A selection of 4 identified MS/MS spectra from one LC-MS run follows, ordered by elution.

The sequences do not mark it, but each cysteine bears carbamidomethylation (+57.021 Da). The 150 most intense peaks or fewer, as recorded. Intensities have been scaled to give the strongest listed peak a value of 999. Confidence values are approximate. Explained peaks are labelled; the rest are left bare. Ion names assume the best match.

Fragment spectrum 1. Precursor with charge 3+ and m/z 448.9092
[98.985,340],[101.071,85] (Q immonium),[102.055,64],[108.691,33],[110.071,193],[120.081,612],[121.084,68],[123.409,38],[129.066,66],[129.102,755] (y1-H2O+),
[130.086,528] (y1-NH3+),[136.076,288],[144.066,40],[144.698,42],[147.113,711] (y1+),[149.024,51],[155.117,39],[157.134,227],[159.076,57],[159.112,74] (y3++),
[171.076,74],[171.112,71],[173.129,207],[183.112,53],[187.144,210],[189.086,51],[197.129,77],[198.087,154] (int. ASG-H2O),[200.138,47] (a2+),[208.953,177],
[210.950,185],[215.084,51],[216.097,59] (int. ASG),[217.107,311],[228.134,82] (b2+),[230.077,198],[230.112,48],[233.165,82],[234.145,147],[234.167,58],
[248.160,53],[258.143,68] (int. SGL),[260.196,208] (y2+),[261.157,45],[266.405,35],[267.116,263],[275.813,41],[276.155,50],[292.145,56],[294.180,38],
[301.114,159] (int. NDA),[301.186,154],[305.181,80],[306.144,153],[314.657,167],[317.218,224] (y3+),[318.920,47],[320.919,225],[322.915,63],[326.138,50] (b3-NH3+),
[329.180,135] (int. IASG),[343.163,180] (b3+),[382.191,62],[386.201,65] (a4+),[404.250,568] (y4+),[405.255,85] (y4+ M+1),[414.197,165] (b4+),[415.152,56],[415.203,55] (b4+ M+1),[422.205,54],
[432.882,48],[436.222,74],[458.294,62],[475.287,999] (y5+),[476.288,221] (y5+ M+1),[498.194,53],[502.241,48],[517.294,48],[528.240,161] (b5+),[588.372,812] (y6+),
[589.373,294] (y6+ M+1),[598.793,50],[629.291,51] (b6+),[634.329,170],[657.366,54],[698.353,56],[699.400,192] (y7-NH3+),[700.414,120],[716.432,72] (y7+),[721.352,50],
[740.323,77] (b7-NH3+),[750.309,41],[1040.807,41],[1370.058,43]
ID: INDANTQIASGLK
Posterior probability: 0.99
Runners-up: none
Chemical formula: C56H97N17O21
Calculated monoisotopic mass: 1343.7045 Da
Explained intensity: 52%
Neutral mass: 1343.706 Da
Order not shown by the fragments: I1-N2

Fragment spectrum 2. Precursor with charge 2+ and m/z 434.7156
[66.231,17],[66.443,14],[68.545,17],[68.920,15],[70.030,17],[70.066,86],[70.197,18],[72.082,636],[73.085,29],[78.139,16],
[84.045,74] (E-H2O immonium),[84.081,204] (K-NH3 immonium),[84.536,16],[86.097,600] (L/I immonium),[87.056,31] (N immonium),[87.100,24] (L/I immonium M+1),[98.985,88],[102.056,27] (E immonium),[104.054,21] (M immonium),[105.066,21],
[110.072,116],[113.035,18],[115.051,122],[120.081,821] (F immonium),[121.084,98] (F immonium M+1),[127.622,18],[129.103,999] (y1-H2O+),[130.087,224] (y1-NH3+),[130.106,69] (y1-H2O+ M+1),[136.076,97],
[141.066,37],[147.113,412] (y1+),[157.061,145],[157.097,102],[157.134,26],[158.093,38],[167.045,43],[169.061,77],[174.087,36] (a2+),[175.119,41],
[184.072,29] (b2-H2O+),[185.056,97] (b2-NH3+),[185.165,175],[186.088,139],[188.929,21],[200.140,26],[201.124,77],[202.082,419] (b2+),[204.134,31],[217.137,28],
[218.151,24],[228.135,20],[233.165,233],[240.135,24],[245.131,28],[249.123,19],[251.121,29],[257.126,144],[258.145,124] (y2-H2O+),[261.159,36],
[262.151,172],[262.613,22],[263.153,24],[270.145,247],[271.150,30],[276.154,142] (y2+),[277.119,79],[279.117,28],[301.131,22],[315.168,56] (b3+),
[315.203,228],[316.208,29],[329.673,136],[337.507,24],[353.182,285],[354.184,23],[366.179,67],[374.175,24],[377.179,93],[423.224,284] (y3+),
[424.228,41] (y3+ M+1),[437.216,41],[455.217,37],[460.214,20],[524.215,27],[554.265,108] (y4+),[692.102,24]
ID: SNLMFEK
Posterior probability: 0.95
Runners-up: none
Chemical formula: C38H61N9O12S
Calculated monoisotopic mass: 867.4160 Da
Explained intensity: 52%
Neutral mass: 867.417 Da
Order not shown by the fragments: S1-N2
Likely co-fragmented peptide: DIHALEVM(ox)DSR, 3+, precursor 434.54. Ions: 175.119 (y1+), 262.151 (y2+), 366.179 (b3+), 377.179 (y3+), 437.216 (b4+), 524.215 (y4+)

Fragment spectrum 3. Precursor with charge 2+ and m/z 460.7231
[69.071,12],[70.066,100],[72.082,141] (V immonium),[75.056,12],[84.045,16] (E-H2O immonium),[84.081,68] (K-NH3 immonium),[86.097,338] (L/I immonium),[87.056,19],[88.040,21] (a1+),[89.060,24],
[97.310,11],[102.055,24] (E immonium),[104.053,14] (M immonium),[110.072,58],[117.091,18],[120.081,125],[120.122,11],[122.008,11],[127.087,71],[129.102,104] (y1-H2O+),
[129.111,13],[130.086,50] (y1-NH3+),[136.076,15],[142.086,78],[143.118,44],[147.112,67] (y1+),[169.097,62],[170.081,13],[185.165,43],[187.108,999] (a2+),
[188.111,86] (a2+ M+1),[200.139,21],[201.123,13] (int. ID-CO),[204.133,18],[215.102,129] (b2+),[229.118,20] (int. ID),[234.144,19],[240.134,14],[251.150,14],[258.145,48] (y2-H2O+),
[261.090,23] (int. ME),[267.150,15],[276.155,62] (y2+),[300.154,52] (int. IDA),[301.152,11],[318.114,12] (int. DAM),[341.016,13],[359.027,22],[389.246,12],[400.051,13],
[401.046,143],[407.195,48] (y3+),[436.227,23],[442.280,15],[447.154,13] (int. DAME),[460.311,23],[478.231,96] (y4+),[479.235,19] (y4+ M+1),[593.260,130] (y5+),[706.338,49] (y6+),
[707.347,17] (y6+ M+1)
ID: DVIDAMEK
Posterior probability: 0.99
Runners-up: none
Chemical formula: C38H65N9O15S
Calculated monoisotopic mass: 919.4321 Da
Explained intensity: 70%
Neutral mass: 919.432 Da
Order not shown by the fragments: D1-V2

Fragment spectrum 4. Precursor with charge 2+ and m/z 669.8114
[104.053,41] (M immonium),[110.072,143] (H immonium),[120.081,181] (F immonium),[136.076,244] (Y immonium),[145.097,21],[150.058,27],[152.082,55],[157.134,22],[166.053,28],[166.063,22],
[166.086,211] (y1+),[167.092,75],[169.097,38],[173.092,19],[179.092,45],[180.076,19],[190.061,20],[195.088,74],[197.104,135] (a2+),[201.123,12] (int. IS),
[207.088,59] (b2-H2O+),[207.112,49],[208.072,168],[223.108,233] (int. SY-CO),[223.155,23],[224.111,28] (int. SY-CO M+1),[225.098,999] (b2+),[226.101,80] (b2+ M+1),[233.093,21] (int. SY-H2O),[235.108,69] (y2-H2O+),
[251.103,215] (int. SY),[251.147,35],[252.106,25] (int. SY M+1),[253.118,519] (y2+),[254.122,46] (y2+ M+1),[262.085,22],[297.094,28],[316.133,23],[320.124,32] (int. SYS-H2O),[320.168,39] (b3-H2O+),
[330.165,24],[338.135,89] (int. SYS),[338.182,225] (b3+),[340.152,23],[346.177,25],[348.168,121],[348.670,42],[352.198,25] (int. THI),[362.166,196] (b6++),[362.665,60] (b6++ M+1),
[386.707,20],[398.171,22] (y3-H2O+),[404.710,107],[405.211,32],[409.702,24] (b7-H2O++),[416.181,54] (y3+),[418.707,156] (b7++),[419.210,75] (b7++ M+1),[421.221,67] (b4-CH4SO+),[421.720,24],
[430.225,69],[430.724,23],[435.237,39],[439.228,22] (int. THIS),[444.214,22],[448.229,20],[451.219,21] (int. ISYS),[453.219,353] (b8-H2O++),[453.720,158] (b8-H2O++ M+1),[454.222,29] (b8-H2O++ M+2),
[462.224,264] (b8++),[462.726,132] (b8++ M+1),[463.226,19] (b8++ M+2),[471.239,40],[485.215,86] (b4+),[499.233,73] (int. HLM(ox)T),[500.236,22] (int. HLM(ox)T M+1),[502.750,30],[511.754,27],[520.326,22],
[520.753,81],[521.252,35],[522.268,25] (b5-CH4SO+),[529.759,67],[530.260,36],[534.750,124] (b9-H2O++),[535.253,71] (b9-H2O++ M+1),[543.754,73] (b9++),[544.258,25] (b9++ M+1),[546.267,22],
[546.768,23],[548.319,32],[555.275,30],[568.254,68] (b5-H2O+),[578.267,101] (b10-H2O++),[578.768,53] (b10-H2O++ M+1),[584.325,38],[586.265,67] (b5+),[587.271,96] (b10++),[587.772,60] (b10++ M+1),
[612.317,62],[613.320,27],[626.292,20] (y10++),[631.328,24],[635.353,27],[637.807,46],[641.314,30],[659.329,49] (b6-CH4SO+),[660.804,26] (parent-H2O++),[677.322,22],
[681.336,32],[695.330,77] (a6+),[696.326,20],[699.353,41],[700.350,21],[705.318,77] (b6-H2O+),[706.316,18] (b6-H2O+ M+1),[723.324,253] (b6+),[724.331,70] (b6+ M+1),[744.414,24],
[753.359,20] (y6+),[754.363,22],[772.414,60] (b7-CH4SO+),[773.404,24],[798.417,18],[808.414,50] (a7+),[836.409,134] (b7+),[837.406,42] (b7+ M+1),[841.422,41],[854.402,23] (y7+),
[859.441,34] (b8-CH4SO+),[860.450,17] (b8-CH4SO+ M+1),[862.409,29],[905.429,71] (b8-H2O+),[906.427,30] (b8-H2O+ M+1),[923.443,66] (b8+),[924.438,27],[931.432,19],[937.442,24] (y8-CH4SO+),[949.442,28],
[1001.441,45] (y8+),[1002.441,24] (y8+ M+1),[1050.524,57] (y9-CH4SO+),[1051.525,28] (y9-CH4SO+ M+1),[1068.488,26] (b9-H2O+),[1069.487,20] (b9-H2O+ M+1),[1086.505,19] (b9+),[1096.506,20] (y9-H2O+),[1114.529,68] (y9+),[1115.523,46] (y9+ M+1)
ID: SHLM(ox)THISYSF
Posterior probability: 0.99
Runners-up: none
Chemical formula: C60H87N15O18S
Calculated monoisotopic mass: 1337.6074 Da
Explained intensity: 76%
Neutral mass: 1337.608 Da
Order not shown by the fragments: none

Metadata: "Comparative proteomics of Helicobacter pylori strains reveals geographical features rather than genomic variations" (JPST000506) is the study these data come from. Experimental condition: organism: Helicobacter pylori. Digested with trypsin.